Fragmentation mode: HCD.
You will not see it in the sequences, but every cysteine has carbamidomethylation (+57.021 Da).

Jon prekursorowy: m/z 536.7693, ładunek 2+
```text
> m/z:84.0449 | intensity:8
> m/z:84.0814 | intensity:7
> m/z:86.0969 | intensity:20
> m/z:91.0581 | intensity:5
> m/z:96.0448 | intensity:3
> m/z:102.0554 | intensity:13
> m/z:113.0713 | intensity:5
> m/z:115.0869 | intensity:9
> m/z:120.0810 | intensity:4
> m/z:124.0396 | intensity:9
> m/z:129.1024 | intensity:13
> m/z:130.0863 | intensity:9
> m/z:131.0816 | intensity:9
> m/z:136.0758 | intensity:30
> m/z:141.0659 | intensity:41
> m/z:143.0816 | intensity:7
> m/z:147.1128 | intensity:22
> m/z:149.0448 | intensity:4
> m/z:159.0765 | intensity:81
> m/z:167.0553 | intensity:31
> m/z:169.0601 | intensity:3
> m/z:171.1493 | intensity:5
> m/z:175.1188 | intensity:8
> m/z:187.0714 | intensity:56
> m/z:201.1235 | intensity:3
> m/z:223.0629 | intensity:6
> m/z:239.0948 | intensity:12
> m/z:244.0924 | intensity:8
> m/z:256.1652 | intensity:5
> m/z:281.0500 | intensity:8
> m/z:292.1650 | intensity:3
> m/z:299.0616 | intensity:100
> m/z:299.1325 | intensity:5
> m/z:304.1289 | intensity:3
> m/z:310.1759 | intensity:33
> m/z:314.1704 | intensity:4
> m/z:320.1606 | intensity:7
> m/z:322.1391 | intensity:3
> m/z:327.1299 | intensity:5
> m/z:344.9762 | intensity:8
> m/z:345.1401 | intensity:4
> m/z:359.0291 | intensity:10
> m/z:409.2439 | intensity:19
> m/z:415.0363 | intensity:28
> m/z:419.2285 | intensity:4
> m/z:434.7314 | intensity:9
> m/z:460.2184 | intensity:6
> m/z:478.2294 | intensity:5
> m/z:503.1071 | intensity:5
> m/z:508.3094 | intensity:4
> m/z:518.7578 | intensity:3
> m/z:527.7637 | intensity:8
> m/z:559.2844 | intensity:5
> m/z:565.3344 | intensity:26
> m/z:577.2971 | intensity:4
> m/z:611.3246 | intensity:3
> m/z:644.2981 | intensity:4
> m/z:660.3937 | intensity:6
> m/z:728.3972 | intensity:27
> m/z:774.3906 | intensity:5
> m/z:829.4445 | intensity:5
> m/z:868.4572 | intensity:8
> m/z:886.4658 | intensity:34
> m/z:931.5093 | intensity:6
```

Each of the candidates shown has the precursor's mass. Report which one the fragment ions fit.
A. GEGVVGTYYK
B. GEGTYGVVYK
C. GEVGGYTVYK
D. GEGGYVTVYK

B, that is, GEGTYGVVYK. Matched b and y fragment ions: 6 for A, 11 for B, 5 for C and 7 for D.

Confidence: very strong
Annotated peaks: 84.0449 is E-H2O immonium; 84.0814 is K-NH3 immonium; 102.0554 is E immonium; 129.1024 is y1-H2O; 130.0863 is y1-NH3; 136.0758 is Y immonium; 147.1128 is y1; 159.0765 is a2; 169.0601 is b2-H2O; 187.0714 is b2; 244.0924 is b3; 256.1652 is internal-GVV; 292.1650 is y2-H2O; 304.1289 is internal-GTY-H2O; 310.1759 is y2; 320.1606 is internal-YGV; 322.1391 is internal-GTY; 327.1299 is b4-H2O; 345.1401 is b4; 409.2439 is y3; 419.2285 is internal-YGVV; 434.7314 is y8-H2O 2+; 508.3094 is y4; 527.7637 is precursor-H2O 2+; 565.3344 is y5; 728.3972 is y6; 829.4445 is y7; 868.4572 is y8-H2O; 886.4658 is y8